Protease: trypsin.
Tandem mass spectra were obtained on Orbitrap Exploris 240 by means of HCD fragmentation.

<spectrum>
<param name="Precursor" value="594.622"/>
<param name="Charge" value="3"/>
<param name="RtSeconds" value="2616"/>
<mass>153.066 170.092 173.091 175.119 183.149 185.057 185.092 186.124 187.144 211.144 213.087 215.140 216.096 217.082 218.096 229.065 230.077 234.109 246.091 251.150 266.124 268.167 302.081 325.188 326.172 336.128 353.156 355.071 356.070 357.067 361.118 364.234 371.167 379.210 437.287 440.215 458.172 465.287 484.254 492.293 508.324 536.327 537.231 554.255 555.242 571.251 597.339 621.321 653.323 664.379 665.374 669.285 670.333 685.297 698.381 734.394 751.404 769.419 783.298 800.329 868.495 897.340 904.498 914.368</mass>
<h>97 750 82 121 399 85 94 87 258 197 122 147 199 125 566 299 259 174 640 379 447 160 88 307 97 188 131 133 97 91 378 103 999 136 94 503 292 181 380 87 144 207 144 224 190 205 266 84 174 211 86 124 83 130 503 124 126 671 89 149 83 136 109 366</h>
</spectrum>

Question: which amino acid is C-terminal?
S = serine.

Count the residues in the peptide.
It contains 16 residues.

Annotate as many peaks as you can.
173.091 -> int AT | 183.149 -> int PL-CO | 185.092 -> int DP-CO | 187.144 -> int TL-CO | 211.144 -> int PL | 213.087 -> int DP | 215.140 -> int TL | 216.096 -> y2-H2O | 217.082 -> y2-NH3 | 218.096 -> a2 | 229.065 -> b2-NH3 | 230.077 -> int ND | 234.109 -> y2 | 246.091 -> b2 | 251.150 -> int LH | 266.124 -> int HQ | 325.188 -> int PLN | 326.172 -> int DPL | 353.156 -> y3-H2O | 361.118 -> b3 | 364.234 -> int LLH | 371.167 -> y3 | 379.210 -> int LHQ | 440.215 -> int DPLN | 458.172 -> b4 | 484.254 -> y4 | 492.293 -> int LLHQ | 554.255 -> int PLNDN | 571.251 -> b5 | 597.339 -> y5 | 653.323 -> int PLNDNV | 685.297 -> b6 | 698.381 -> y6 | 751.404 -> y7-H2O | 769.419 -> y7 | 783.298 -> b7-NH3 | 800.329 -> b7 | 868.495 -> y8 | 897.340 -> b8-NH3 | 914.368 -> b8

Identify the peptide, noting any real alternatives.
NMDPLNDNVATLLHQS
Match confidence: confident